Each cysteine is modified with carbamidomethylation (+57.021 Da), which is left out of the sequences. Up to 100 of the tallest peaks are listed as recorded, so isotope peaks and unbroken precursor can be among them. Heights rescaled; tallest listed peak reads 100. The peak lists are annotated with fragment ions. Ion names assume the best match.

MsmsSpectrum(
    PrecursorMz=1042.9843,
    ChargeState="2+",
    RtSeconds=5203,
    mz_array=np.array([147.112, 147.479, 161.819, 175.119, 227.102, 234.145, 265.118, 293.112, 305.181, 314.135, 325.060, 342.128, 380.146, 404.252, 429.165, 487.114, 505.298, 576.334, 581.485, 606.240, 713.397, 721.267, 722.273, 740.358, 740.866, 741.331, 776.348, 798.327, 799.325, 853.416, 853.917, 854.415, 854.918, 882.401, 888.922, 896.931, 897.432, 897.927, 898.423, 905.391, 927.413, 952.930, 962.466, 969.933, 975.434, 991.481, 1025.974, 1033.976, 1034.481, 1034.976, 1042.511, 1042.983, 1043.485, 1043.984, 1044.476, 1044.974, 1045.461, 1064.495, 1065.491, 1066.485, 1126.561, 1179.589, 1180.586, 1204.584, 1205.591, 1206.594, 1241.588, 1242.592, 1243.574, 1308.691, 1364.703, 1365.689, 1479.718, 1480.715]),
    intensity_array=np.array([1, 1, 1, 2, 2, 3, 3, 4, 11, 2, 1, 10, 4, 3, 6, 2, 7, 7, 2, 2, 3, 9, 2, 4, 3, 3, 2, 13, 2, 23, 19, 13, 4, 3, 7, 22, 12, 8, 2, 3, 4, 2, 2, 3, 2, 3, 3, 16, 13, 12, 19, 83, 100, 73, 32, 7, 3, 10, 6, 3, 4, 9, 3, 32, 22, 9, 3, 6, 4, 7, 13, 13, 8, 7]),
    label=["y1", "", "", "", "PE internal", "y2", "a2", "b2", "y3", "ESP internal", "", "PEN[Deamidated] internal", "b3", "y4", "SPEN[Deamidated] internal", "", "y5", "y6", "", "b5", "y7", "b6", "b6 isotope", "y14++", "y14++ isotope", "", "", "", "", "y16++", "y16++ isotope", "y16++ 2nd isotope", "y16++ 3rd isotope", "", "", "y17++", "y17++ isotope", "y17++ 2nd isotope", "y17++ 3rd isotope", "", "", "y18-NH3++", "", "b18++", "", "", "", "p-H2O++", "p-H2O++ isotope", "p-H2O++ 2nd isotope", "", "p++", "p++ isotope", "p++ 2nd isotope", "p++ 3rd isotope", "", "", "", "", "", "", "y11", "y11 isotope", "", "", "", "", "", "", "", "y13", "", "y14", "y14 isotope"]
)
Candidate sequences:
1. YESPEN[Deamidated]GKSTMFHATVASK (confident)
PTMs: deamidation on N6; Molecular formula: C90H137N23O32S; Theoretical neutral mass: 2083.9521 Da; Error: +0.9 ppm; Matched intensity: 74%; Protein match: Myeloid cell nuclear differentiation antigen (MNDA, P41218); Residues: 225-243; Order not fixed by the main ion series: Y1-E2, P4-E5, G7-K8, S9-F12

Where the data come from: Species: Homo sapiens. Conditions of this sample: material: peripheral blood mononuclear cell nuclear extract; treatment: none (nuclear proteome); extract: nuclear extract, FASP digest; method: label-free, SAX fractionation; fraction: SAX pH 8. Proteins were digested with trypsin. Fragmentation mode: HCD.